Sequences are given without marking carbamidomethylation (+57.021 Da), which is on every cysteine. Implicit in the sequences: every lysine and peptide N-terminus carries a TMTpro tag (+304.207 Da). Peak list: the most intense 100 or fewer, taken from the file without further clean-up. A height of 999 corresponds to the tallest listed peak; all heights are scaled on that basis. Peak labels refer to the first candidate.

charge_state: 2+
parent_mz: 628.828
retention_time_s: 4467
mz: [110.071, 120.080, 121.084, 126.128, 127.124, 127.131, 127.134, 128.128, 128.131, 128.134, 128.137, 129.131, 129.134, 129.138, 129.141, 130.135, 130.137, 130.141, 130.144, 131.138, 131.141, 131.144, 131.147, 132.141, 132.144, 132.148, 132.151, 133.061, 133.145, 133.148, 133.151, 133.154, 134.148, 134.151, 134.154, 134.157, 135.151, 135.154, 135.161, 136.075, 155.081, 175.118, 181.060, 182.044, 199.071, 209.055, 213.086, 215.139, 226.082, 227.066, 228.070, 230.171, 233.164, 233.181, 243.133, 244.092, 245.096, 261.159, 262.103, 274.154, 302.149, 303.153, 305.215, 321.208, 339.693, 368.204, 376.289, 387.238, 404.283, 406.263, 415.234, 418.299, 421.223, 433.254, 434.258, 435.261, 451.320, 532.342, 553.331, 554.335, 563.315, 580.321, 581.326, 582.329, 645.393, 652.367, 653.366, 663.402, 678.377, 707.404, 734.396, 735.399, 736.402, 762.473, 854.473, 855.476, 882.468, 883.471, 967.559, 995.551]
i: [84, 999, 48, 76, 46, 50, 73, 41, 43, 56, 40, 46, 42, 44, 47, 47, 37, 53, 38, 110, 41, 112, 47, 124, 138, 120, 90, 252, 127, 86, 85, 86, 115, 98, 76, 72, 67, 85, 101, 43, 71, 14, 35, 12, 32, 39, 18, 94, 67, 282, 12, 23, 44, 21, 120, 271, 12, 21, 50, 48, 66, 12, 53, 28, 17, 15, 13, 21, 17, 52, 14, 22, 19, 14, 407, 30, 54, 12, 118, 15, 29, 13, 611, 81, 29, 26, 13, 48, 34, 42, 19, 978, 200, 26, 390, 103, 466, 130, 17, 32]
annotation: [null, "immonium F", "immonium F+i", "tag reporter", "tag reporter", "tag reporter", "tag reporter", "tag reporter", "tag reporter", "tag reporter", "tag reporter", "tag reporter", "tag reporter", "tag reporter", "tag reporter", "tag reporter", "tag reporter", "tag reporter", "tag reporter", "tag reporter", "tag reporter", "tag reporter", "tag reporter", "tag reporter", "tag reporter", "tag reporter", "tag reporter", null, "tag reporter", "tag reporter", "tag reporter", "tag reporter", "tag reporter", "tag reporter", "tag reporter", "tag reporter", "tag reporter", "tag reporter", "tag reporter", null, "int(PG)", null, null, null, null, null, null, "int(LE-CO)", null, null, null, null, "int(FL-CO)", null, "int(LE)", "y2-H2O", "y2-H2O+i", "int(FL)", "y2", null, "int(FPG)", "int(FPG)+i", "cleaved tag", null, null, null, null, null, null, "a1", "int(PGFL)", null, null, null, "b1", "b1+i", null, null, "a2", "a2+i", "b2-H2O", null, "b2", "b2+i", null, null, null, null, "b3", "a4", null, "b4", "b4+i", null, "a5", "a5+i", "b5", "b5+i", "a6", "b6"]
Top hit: EFPGFLEN 98%
Modifications: only the fixed ones
Matched intensity: 85%
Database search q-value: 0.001
Organism: Homo sapiens
Order not fixed by the main ion series: E7-N8

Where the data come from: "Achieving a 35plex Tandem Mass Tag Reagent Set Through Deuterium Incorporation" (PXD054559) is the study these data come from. Organism of origin: Homo sapiens. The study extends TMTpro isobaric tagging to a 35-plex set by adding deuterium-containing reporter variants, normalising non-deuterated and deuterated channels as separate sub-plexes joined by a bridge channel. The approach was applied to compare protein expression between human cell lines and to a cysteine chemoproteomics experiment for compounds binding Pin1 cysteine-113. Experimental condition: material: cells. The proteins had been digested by trypsin. Ions fragmented via HCD.